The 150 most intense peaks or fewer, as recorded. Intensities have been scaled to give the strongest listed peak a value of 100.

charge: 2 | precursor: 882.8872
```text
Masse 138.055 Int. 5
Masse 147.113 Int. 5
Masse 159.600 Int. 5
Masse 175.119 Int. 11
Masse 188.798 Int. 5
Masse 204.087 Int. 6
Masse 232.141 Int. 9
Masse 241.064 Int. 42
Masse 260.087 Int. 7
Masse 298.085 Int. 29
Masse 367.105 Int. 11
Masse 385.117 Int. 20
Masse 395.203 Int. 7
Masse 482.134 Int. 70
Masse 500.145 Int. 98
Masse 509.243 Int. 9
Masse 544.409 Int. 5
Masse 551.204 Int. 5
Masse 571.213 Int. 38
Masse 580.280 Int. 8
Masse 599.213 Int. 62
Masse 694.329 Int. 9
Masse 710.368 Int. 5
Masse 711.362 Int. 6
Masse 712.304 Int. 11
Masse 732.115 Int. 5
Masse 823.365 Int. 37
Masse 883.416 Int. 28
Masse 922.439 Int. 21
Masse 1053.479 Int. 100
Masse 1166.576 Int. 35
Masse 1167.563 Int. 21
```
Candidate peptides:
#1 C(pyrocam)PGSDVIMVENANYGR: 75%
#2 other: 25%
Fragment assignments: 175.119 = y1+, 232.141 = y2+, 241.064 = b2+, 260.087 = GSD internal, 298.085 = b3+, 367.105 = b4-H2O+, 385.117 = b4+, 395.203 = y3+, 482.134 = b5-H2O+, 500.145 = b5+, 509.243 = y4+, 580.280 = y5+, 599.213 = b6+, 694.329 = y6+, 712.304 = b7+, 823.365 = y7+, 922.439 = y8+, 1053.479 = y9+

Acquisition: The sample material stems from Homo sapiens. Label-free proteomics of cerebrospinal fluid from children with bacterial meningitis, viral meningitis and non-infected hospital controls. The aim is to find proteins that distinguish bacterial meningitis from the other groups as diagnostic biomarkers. Sample conditions: material: cerebrospinal fluid. Cleaved with trypsin. Tandem mass spectra were obtained on Q Exactive. Fragment m/z values are singly charged equivalents where a charge could be assigned, and as recorded otherwise.